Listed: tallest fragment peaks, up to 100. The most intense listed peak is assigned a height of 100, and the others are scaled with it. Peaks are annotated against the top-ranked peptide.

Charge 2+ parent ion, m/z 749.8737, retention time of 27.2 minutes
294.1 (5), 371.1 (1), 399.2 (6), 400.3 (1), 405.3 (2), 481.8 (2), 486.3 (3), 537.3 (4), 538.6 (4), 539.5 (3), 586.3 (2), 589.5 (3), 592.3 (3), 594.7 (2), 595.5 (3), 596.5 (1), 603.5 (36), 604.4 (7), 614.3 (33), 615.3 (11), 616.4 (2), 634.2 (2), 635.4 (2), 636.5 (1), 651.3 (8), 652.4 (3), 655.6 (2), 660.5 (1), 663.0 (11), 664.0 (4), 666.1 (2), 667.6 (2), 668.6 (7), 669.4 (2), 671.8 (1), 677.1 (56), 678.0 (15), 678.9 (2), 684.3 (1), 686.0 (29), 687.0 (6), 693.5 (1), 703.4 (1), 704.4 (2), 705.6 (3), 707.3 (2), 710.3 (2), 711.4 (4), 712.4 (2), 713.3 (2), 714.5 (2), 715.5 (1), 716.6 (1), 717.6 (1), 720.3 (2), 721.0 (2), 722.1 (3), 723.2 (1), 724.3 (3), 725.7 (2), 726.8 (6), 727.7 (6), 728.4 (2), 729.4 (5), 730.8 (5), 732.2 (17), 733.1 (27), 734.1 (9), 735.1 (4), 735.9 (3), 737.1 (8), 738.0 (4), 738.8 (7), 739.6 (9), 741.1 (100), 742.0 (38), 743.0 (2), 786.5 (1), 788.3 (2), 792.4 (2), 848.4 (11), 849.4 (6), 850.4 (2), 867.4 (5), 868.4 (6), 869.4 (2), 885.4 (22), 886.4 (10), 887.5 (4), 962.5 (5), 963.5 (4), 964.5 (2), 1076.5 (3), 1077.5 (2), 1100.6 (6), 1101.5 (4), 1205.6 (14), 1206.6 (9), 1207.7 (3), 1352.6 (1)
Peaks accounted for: y2 +FK 294.1; y4 +NE 537.3; y5 +N 651.3; y7 +PH 885.4; y9 +SQ 1100.6; b3 +RLE 399.2; b4 +S 486.3; b5 +Q 614.3; b6 +P 711.4; b7 +H 848.4; b8 +N 962.5; b9 +N 1076.5; b10 +E 1205.6; b10++ 603.5; b11++ +F 677.1; y7-H2O 867.4; y7-NH3 868.4; y11-H2O++ 663.0; a5 586.3; precursor-H2O++ 741.1; b3 iso1 400.3; y5 iso1 652.4; b6 iso1 712.4; b7 iso1 849.4; y7-NH3 iso1 869.4; y7 iso1 886.4; b8 iso1 963.5; b9 iso1 1077.5; y9 iso1 1101.5; b10 iso1 1206.6
Ranked matches:
1. RLESQPHNNEFK - confident
Modified residues: none
Elemental formula: C64H99N21O21
Calculated mass: 1497.7324 Da
Precursor error: +0.3 ppm
Backbone bonds with an ion: 9 of 11
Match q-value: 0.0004

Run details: Organisms in this study: Streptococcus agalactiae FSL S3-026 and Streptococcus dysgalactiae subsp. equisimilis SK1249. The digest was prepared with trypsin. Low-resolution MS/MS; allow 0.5 m/z on fragment masses.